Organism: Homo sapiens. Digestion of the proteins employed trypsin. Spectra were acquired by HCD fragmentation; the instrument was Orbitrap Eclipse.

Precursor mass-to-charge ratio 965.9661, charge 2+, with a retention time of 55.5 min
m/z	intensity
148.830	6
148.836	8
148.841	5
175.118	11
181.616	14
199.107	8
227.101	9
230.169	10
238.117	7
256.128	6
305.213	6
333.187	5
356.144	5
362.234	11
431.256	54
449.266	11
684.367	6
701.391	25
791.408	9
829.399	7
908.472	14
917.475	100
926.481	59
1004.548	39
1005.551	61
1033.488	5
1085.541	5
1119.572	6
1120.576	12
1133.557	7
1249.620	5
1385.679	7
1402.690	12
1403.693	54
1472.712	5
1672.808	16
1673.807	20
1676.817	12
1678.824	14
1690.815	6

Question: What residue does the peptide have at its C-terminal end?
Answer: That is arginine (R).

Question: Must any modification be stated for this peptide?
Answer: Affirmative: a TMTpro tag on the N-terminus and phosphorylation on S2.

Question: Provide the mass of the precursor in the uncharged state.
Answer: 1929.918 Da; that is (m/z − 1.00728) times 2.

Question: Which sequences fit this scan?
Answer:
- [TMTpro]-GS[Phospho]PGEDGFVPSALGTR - secure, 99%

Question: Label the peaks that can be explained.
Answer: 175.118 = y1, 333.187 = y3, 701.391 = y7, 1004.548 = y10, 1119.572 = y11, 1402.690 = y14, 362.234 = b1, 684.367 = y7-17, 431.256 = b2-98, 829.399 = b6-98, 1033.488 = b8-98, 238.117 = internal PSA-18, 256.128 = internal PSA, 305.213 = cleaved tag

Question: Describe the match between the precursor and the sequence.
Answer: Theory gives m/z 965.9652; the error is then +0.9 ppm.